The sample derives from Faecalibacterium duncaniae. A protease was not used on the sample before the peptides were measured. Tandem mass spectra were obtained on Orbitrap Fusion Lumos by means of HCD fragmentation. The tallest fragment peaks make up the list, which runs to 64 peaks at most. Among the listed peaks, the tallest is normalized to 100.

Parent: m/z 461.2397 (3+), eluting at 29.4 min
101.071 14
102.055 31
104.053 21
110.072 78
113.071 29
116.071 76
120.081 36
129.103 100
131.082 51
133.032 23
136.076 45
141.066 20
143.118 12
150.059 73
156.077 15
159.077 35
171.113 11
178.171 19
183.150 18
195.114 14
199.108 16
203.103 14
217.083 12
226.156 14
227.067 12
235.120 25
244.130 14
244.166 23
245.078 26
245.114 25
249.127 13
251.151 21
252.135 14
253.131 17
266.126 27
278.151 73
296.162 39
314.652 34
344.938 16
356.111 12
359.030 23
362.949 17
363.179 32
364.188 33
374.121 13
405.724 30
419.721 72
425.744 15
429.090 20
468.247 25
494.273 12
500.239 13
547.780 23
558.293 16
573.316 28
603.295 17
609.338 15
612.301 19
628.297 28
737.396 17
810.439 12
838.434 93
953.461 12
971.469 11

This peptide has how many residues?
The peptide is 12 residues long.

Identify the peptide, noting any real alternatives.
1. HQPHQPLPPTVM (99%)

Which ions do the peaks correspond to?
b7 (838.434) | immonium H (110.072) | int. PPT-H2O (278.151) | y1 (150.059) | b7^2+ (419.721) | int. PPT (296.162) | b5^2+ (314.652) | b3 (363.179) | b5 (628.297) | int. PHQPL (573.316) | b2 (266.126) | b8^2+ (468.247) | immonium M (104.053) | b10-H2O^2+ (558.293) | immonium Q (101.071) | y2 (249.127) | b4 (500.239) | a7 (810.439)

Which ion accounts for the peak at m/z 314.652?
The ion at m/z 314.652 is b5^2+, corresponding to the first 5 residues (HQPHQ), charge 2+.

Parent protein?
Beta-casein (CSN2, P02666, Bos taurus), residues 160 to 171.